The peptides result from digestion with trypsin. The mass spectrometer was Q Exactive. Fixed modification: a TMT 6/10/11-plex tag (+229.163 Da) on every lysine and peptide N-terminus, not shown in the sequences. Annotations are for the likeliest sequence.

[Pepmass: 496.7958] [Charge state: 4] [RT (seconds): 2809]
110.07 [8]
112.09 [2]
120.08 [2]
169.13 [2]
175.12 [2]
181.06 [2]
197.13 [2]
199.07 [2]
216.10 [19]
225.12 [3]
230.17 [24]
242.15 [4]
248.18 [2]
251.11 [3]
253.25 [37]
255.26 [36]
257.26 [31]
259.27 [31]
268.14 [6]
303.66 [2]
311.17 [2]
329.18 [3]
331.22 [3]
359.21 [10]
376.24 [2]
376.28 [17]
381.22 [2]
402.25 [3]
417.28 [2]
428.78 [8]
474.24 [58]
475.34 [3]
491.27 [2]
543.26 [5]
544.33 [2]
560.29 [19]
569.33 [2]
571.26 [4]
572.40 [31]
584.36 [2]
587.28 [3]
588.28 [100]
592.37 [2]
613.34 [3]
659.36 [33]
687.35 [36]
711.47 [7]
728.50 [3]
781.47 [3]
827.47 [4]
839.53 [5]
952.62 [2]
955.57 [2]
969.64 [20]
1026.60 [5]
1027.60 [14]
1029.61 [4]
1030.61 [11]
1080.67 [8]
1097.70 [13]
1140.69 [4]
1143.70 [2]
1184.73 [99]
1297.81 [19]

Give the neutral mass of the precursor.
From (m/z − 1.00728) × 4 we get 1983.154 Da.

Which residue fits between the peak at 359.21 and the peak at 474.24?
With a residue mass of 115.03, aspartate (D) matches the gap of 115.03.

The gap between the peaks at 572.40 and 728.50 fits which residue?
The step is 156.10; arginine (R) has residue mass 156.10 and matches it.

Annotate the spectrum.
112.09 (imm R-NH3), 169.13 (internal PV-CO), 197.13 (internal PV), 216.10 (internal SQ), 230.17 (intact tag), 242.15 (internal QI), 311.17 (internal ISQ-H2O), 329.18 (internal ISQ), 331.22 (a1), 359.21 (b1), 376.28 (y1), 428.78 (y5++), 474.24 (b2), 475.34 (y2), 560.29 (a3), 571.26 (b3-NH3), 572.40 (y3), 584.36 (y8-NH3++), 588.28 (b3), 659.36 (a4), 687.35 (b4), 711.47 (y4-NH3), 728.50 (y4), 839.53 (y5-NH3), 952.62 (y6-NH3), 969.64 (y6), 1080.67 (y7-NH3), 1097.70 (y7), 1184.73 (y8), 1297.81 (y9)

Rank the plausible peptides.
EDNVISQIQRPVK (0.99)

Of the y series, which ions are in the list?
y1, y2, y3, y4, y5, y6, y7, y8 and y9.

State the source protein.
Vicilin (P13918, Pisum sativum), residues 402 to 414; the same sequence is also encoded elsewhere (other genes: 4).

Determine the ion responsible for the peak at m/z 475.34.
m/z: 475.34 | Ion: y2 | Description: the last 2 residues (VK), charge 1+